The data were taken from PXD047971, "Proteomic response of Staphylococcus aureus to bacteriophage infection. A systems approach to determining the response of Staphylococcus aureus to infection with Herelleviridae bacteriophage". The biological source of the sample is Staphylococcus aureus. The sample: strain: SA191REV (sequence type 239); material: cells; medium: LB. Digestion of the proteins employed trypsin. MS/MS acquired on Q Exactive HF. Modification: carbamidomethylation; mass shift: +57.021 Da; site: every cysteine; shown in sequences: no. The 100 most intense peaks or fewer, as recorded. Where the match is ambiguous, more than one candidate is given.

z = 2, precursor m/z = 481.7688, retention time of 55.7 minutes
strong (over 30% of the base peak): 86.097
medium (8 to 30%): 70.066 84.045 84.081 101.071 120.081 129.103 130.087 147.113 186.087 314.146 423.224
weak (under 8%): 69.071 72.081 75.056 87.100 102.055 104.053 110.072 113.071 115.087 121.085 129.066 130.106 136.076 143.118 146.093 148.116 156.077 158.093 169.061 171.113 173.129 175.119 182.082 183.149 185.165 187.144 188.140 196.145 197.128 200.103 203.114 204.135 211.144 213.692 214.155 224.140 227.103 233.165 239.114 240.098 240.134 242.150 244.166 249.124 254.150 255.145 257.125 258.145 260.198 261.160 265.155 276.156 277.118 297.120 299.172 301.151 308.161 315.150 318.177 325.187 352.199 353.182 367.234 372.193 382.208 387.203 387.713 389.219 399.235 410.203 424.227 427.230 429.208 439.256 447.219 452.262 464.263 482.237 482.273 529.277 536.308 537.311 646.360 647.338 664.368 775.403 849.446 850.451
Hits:
1. IGQQIFEK [high, 99%]
PTMs: none | Monoisotopic mass: 961.5233 Da | Precursor mass error: -0.2 ppm | Share of listed intensity explained: 73% | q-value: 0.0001 | Neutral mass: 961.523 Da
Ions assigned: y1 = 147.113; y2 = 276.156; y3 = 423.224; y4 = 536.308; y5 = 664.368; y7 = 849.446; b2 = 171.113; b3 = 299.172; b4 = 427.230; y1-H2O = 129.103; y1-NH3 = 130.087; y2-H2O = 258.145; y5-H2O = 646.360; y5-NH3 = 647.338; y6-NH3 = 775.403; y6-H2O++ = 387.713; b4-NH3 = 410.203; a2 = 143.118; a4 = 399.235; int. GQ-CO = 158.093; int. GQ = 186.087; int. QI-CO = 214.155; int. IF-CO = 233.165; int. QI = 242.150; int. FE-CO = 249.124; int. QQ = 257.125; int. IF = 261.160; int. FE = 277.118; int. GQQ = 314.146; int. QIF = 389.219; imm. E-H2O = 84.045; imm. K-NH3 = 84.081; imm. L/I = 86.097; imm. Q = 101.071; imm. E = 102.055; imm. F = 120.081; imm. L/I isotope = 87.100; imm. F isotope = 121.085; y1-H2O isotope = 130.106; y1 isotope = 148.116; int. GQQ isotope = 315.150; y3 isotope = 424.227; y4 isotope = 537.311; y7 isotope = 850.451